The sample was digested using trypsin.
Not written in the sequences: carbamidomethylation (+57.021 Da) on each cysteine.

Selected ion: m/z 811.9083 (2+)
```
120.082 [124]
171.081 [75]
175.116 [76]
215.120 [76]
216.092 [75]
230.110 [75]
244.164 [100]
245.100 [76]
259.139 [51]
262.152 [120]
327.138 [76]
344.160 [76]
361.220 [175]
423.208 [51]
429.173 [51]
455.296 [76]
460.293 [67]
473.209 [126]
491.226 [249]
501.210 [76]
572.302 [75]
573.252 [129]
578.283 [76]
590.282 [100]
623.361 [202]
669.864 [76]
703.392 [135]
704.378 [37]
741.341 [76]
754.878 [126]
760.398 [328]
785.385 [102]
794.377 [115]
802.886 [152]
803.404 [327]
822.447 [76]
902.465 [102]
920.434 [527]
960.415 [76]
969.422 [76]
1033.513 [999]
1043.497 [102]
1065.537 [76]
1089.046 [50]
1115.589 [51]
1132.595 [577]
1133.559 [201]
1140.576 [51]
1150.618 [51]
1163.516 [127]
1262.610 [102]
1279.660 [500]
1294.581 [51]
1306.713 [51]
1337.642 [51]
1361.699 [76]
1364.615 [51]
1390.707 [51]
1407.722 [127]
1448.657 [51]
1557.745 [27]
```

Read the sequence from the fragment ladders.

The 2+ precursor at m/z 811.9083 corresponds to a neutral mass of 1621.802 Da.

From the C-terminus, the y series, with water plus one proton (19.018) as its origin:
y1 175.116: +156.098 = R
y2 262.152: +87.036 = S
y3 361.220: +99.068 = V
y4 460.293: +99.073 = V
y5 623.361: +163.068 = Y
y7 920.434: +297.073 = possibly C(+57.02) + H
y8 1033.513: +113.079 = L/I
y9 1132.595: +99.082 = V
y10 1279.660: +147.065 = F
y11 1407.722: +128.062 = Q
The gap from the last y ion to the whole peptide (MH+) is 215.09, which corresponds to possibly N + T, or Q + S

For the b series, read from the N-terminus and start from a proton (1.007):
b(n) 344.160: +343.153 = a stretch that the mass alone does not identify
b(n) 491.226: +147.066 = F
b(n) 590.282: +99.056 = V
b(n) 1163.516: +573.234 = a stretch that the mass alone does not identify

Sequence with mass gaps: [215.09 Da]QFVL[297.073 Da]YVVSR. Any L could be I.

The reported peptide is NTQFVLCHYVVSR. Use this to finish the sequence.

The gap of 215.09 is NT, calculated 215.091.
The gap of 297.073 is C(cam)H, calculated 297.090.
Calculated mass 1621.803 Da; observed 1621.802 Da.

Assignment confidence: 99%
Ion assignments: immonium F = 120.082; y1 = 175.116; y2 = 262.152; b3 = 344.160; y3 = 361.220; y4 = 460.293; b4-H2O = 473.209; b4 = 491.226; b5 = 590.282; y5 = 623.361; y12++ = 754.878; y6 = 760.398; parent-NH3++ = 803.404; y7 = 920.434; y8 = 1033.513; y9 = 1132.595; b9 = 1163.516; b10 = 1262.610; y10 = 1279.660; y11-NH3 = 1390.707; y11 = 1407.722